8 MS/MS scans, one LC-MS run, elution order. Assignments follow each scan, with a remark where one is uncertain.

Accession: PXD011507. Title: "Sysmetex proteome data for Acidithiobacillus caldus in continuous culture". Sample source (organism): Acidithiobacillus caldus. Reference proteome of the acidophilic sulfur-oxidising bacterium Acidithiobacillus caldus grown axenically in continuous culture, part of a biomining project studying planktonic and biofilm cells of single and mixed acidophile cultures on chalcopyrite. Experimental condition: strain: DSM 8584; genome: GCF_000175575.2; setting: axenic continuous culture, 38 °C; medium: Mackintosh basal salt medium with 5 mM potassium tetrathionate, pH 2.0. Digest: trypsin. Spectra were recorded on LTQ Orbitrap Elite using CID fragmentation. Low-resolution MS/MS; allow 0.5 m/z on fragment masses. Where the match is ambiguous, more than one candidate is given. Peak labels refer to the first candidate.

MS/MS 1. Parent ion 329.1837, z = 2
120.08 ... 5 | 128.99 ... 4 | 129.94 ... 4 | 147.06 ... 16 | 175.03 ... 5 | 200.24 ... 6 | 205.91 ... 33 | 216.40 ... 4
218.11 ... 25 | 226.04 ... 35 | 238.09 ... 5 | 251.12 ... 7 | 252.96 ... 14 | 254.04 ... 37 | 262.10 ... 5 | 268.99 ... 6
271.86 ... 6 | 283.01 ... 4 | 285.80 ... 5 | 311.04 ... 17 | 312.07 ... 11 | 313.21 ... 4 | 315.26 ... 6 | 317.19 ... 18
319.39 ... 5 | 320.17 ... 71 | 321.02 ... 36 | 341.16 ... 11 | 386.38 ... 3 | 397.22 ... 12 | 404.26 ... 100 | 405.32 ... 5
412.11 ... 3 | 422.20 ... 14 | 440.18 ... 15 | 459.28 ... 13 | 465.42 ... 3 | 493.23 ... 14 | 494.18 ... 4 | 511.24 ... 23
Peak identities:
y1: 147.06
b3: 226.04
y3: 317.19
prec-H2O²⁺: 320.17
b4: 341.16
b5: 412.11
b6-H2O: 493.23
b6-H2O M+1: 494.18
b6: 511.24
Likeliest peptide: GAPDAVK (confidence 0.45)
Observed mass: 656.353 Da

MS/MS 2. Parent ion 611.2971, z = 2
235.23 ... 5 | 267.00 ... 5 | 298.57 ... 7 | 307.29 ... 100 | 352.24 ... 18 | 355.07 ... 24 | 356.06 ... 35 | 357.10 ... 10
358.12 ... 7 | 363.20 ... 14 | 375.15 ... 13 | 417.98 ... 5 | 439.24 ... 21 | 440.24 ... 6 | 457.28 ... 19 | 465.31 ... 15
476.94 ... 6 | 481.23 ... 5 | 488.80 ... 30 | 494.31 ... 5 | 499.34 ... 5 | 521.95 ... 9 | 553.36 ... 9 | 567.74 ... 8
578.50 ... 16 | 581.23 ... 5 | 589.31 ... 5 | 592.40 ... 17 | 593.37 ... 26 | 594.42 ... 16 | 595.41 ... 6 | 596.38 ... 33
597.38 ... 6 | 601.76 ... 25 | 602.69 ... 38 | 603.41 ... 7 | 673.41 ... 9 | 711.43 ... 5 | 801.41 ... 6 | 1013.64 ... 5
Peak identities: nothing assigned
Likeliest peptide: not identified
Observed mass: 1220.580 Da

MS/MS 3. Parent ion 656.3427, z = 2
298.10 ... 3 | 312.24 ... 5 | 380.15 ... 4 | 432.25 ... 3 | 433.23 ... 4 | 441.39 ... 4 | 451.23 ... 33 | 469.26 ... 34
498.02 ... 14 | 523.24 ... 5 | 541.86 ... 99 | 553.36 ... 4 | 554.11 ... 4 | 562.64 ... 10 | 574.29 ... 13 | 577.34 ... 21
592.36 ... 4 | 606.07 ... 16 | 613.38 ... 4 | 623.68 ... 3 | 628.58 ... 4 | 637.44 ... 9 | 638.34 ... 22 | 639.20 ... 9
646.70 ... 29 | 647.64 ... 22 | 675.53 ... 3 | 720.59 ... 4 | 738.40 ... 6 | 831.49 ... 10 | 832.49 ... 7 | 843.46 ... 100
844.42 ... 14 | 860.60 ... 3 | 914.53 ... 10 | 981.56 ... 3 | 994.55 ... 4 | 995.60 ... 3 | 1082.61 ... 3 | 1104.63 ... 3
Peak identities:
b5-H2O: 380.15
a6: 441.39
b6-H2O: 451.23
b6: 469.26
y12²⁺: 541.86
y6: 574.29
y13²⁺: 577.34
b8: 637.44
b9: 738.40
y9: 843.46
y9 M+1: 844.42
y10: 914.53
y12: 1082.61
Likeliest peptide: GTAPAAPATPSASGR (confidence 0.90)
Mods: none
Matched intensity: 63%
Observed mass: 1310.671 Da

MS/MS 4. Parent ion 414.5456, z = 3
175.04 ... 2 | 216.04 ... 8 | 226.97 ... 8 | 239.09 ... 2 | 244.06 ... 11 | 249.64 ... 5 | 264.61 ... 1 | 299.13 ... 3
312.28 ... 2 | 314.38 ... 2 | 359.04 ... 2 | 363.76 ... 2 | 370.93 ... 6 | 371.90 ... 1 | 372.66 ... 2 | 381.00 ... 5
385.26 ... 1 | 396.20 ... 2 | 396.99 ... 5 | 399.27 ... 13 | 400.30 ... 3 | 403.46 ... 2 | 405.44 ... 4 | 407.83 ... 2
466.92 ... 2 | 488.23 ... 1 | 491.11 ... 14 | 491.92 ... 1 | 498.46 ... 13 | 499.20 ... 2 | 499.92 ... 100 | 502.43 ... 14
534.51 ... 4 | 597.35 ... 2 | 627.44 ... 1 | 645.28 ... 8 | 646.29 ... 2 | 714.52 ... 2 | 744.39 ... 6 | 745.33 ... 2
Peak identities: nothing assigned
Likeliest peptide: unassigned
Observed mass: 1240.615 Da

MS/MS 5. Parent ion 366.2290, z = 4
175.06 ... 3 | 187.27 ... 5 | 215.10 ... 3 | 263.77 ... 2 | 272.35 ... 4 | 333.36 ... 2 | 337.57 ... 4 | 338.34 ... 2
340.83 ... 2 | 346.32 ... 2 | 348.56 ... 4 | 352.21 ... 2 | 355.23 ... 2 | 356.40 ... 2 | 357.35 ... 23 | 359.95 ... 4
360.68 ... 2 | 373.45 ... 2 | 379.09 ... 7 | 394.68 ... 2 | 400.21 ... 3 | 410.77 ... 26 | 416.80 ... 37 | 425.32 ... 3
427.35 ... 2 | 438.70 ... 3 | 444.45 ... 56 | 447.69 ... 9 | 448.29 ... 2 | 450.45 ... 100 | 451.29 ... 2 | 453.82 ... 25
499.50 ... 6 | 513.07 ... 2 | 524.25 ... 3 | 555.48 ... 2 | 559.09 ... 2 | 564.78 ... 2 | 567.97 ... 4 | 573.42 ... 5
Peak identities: nothing assigned
Likeliest peptide: unidentified
Observed mass: 1460.887 Da

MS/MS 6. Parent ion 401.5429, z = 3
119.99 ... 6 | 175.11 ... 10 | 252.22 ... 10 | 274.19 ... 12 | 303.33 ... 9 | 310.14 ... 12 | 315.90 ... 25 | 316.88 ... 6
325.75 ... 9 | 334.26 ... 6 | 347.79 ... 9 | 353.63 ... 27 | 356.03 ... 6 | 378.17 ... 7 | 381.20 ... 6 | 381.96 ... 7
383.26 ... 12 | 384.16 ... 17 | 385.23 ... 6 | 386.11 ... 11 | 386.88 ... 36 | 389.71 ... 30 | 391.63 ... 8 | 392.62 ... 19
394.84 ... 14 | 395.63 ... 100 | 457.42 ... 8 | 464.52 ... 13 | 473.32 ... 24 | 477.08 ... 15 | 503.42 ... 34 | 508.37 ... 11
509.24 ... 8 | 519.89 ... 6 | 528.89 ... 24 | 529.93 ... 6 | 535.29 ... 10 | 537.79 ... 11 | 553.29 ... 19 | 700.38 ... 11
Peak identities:
prec-H2O³⁺: 395.63
b9²⁺: 464.52
b10-H2O²⁺: 519.89
b10²⁺ or y9-H2O²⁺: 528.89
y9²⁺: 537.79
b6-H2O: 553.29
Likeliest peptide: GAQSRAQDIEK (confidence 0.60)
Observed mass: 1201.607 Da

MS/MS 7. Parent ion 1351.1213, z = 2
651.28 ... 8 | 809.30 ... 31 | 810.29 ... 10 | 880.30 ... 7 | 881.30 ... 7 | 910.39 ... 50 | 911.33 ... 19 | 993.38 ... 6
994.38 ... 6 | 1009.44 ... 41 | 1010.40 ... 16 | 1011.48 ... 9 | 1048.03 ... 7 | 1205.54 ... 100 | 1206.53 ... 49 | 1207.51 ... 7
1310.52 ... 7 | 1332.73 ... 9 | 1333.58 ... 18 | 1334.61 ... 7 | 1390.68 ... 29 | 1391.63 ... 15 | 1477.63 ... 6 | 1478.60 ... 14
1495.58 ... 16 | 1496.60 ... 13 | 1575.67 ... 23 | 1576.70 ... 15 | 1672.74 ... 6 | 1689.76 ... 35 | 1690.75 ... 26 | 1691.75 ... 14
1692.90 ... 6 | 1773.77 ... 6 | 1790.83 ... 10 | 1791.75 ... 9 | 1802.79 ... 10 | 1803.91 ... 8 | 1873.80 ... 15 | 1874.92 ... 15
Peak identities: nothing assigned
Likeliest peptide: unknown
Observed mass: 2700.228 Da

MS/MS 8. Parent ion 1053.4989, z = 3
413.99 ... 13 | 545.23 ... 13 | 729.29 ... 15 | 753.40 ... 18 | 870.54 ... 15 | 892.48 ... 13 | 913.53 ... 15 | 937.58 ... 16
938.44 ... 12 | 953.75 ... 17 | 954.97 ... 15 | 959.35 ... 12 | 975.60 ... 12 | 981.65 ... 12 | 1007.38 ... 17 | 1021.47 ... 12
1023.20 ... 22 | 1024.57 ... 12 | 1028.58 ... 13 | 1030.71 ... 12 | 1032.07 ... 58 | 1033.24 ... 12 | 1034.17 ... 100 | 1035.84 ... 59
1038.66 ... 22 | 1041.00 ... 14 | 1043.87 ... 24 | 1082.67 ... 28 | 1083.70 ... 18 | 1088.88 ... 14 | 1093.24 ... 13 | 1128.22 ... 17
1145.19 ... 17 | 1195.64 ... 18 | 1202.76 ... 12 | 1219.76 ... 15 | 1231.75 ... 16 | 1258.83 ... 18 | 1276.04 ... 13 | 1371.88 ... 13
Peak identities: nothing assigned
Likeliest peptide: none found
Observed mass: 3157.475 Da